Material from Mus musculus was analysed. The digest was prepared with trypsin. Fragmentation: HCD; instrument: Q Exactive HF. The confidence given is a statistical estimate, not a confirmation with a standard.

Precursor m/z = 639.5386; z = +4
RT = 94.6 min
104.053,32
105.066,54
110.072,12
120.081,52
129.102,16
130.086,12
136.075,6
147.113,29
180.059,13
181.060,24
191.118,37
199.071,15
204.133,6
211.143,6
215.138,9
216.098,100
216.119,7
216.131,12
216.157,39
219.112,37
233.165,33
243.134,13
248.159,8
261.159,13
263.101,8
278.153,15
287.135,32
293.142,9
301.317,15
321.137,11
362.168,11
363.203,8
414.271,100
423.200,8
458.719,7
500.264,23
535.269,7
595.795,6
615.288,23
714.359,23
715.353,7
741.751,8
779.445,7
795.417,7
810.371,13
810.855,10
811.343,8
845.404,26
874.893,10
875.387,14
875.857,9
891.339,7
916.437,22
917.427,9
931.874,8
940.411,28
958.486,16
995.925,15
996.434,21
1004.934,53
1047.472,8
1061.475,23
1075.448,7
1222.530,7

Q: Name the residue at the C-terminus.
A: Residue: lysine (K).

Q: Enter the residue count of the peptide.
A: Residues: 22.

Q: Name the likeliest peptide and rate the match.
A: SQAFIEMETREDAMAMVDHCLK
Estimated probability: 0.99
Other possibilities: none

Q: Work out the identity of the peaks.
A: 104.05 -> immonium M; 110.07 -> immonium H; 120.08 -> immonium F; 129.10 -> y1-H2O; 130.09 -> y1-NH3; 147.11 -> y1; 191.12 -> int. AF-CO; 199.07 -> b2-NH3; 215.14 -> int. IE-CO; 216.10 -> b2; 219.11 -> int. AF; 233.17 -> int. FI-CO; 243.13 -> int. IE; 261.16 -> int. FI; 287.14 -> b3; 363.20 -> y3; 423.20 -> y7++; 458.72 -> y8++; 500.26 -> y4; 615.29 -> y5; 714.36 -> y6; 810.37 -> y14++; 811.34 -> b14-H2O++; 845.40 -> y7; 874.89 -> y15++; 916.44 -> y8; 940.41 -> y16++; 995.93 -> y17-H2O++; 996.43 -> y17-H2O++ isotope; 1004.93 -> y17++; 1047.47 -> y9; 1061.48 -> y18++